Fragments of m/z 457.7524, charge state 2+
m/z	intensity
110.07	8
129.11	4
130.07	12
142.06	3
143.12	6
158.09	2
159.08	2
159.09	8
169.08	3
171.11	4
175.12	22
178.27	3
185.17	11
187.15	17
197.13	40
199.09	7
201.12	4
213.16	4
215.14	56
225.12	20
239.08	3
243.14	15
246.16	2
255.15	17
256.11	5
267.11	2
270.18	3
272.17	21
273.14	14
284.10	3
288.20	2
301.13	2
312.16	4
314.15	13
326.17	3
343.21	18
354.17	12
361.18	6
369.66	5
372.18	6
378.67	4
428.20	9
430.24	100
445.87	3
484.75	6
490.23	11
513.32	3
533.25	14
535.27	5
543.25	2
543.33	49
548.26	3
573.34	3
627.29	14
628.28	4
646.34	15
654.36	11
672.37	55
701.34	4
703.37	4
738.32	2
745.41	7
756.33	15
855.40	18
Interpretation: ELEISAPR (very strong)
Modified residues: none; Chemical formula: C39H67N11O14; Theoretical neutral mass: 913.4869 Da; Precursor mass error: +3.7 ppm; Matched intensity: 54%; Backbone bonds with an ion: 6 of 7; Taxon: Rhizobium etli; Observed mass: 913.490 Da; Residues the ladder does not order: E1-L2
Matched peaks:
110.07	8	unassigned
129.11	4	unassigned
130.07	12	unassigned
142.06	3	unassigned
143.12	6	unassigned
158.09	2	y1-NH3
159.08	2	internal SA
159.09	8	unassigned
169.08	3	unassigned
171.11	4	unassigned
175.12	22	y1
178.27	3	unassigned
185.17	11	unassigned
187.15	17	unassigned
197.13	40	unassigned
199.09	7	unassigned
201.12	4	internal IS
213.16	4	unassigned
215.14	56	a2
225.12	20	b2-H2O
239.08	3	unassigned
243.14	15	b2
246.16	2	unassigned
255.15	17	y2-NH3
256.11	5	unassigned
267.11	2	unassigned
270.18	3	unassigned
272.17	21	y2
273.14	14	unassigned
284.10	3	unassigned
288.20	2	unassigned
301.13	2	unassigned
312.16	4	unassigned
314.15	13	unassigned
326.17	3	unassigned
343.21	18	y3
354.17	12	b3-H2O
361.18	6	unassigned
369.66	5	unassigned
372.18	6	b3
378.67	4	unassigned
428.20	9	unassigned
430.24	100	y4
445.87	3	unassigned
484.75	6	unassigned
490.23	11	unassigned
513.32	3	unassigned
533.25	14	unassigned
535.27	5	unassigned
543.25	2	unassigned
543.33	49	y5
548.26	3	unassigned
573.34	3	unassigned
627.29	14	unassigned
628.28	4	unassigned
646.34	15	unassigned
654.36	11	y6-H2O
672.37	55	y6
701.34	4	unassigned
703.37	4	unassigned
738.32	2	unassigned
745.41	7	unassigned
756.33	15	unassigned
855.40	18	unassigned

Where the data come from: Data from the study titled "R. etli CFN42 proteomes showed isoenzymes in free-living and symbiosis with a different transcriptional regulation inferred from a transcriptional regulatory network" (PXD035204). This one is from Rhizobium etli CFN 42. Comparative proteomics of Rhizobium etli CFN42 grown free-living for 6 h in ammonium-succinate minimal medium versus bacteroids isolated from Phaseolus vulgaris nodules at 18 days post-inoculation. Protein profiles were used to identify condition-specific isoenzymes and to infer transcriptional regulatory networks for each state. Recorded for this sample: strain: CFN42; material: bacteroids from root nodules; setting: symbiosis with Phaseolus vulgaris; time: 18 days post-inoculation. Digested with trypsin. Spectra were acquired by HCD fragmentation; the instrument was LTQ.